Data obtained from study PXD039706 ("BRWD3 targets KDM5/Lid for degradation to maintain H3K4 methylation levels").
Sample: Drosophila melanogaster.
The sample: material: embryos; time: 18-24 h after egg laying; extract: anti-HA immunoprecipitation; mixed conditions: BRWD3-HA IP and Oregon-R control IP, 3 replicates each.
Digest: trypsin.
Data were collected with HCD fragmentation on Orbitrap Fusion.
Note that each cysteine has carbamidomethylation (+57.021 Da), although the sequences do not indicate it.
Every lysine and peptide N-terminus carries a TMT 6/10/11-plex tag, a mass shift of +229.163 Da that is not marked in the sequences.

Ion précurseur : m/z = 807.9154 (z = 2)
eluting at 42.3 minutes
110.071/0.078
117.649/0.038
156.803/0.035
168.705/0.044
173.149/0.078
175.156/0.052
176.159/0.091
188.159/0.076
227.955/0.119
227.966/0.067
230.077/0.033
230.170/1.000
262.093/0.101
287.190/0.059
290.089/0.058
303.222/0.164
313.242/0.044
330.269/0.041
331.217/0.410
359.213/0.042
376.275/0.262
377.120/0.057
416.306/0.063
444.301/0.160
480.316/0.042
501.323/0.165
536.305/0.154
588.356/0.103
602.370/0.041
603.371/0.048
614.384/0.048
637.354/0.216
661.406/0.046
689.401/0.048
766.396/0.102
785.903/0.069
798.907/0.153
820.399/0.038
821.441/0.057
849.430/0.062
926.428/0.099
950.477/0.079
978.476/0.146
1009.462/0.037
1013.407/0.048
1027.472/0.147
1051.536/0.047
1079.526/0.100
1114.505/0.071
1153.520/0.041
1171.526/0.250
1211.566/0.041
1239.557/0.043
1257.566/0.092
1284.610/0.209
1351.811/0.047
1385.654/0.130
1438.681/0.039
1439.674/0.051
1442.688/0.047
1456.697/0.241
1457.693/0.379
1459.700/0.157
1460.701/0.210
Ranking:
  TIGSTCETCK (0.99)
PTMs: only the fixed ones
Calculated monoisotopic mass: 1613.8159 Da
Error: +0.2 ppm
Share of listed intensity explained: 61%
Backbone bonds with an ion: 9 of 9
Organism: Drosophila melanogaster
Order not fixed by the main ion series: none
Identified fragments:
376.28 → y1
536.31 → y2
637.35 → y3
766.40 → y4
926.43 → y5
1027.47 → y6
1114.51 → y7
1171.53 → y8
1284.61 → y9
331.22 → b1
444.30 → b2
501.32 → b3
588.36 → b4
689.40 → b5
849.43 → b6
978.48 → b7
1079.53 → b8
1239.56 → b9
1009.46 → y6-H2O
1153.52 → y8-H2O
303.22 → a1
416.31 → a2
661.41 → a5
821.44 → a6
950.48 → a7
1211.57 → a9
798.91 → precursor-H2O++
230.17 → whole tag